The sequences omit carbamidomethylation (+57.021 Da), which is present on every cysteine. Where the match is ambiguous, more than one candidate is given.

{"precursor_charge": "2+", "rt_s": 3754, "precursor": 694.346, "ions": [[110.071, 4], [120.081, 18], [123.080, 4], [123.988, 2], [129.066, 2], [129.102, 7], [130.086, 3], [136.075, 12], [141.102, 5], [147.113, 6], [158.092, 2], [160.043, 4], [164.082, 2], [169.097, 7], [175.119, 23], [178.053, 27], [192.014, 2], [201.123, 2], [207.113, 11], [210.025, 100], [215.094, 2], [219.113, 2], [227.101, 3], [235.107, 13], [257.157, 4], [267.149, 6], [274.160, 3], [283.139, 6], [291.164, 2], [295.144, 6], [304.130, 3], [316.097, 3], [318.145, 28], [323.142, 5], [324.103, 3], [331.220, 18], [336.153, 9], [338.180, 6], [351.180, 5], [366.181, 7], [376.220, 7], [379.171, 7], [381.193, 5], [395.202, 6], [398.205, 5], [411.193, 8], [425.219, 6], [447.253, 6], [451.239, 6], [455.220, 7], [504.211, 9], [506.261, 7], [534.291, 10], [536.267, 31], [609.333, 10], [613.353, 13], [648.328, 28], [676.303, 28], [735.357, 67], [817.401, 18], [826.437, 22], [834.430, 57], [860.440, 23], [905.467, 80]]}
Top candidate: STFFAVSNSATQK
Chance of being right: 0.98
PTMs: none
Elemental formula: C61H94N16O21
Cleavages seen: 9 of 12
Source protein: Uncharacterized protein (CHLRE_09g398700v5, A0A2K3DCZ6)
Position in protein: 163-175
Precursor neutral mass: 1386.677 Da
Cleavage: one end was not made by the enzyme
Peak labels:
120.08: Imm-F
129.10: y1-H2O
130.09: y1-NH3
147.11: y1
318.15: b3-H2O
336.15: b3
366.18: internal FFA
376.22: y3
447.25: y4
534.29: y5
648.33: y6
735.36: y7
817.40: y8-NH3
834.43: y8
905.47: y9

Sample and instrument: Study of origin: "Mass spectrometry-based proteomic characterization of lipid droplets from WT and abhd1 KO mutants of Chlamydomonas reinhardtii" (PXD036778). Sampled organism(s): Chlamydomonas reinhardtii. Lipid droplets were isolated from nitrogen-starved Chlamydomonas reinhardtii wild type and two abhd1 insertional knockout mutants. Label-free proteomics compares the LD protein composition between the mutants and wild type, with three replicates each. Recorded for this sample: material: isolated lipid droplets; treatment: nitrogen starvation; genotype: abhd1-1 knockout. The sample was digested using trypsin. Tandem mass spectra were obtained on Q Exactive HF.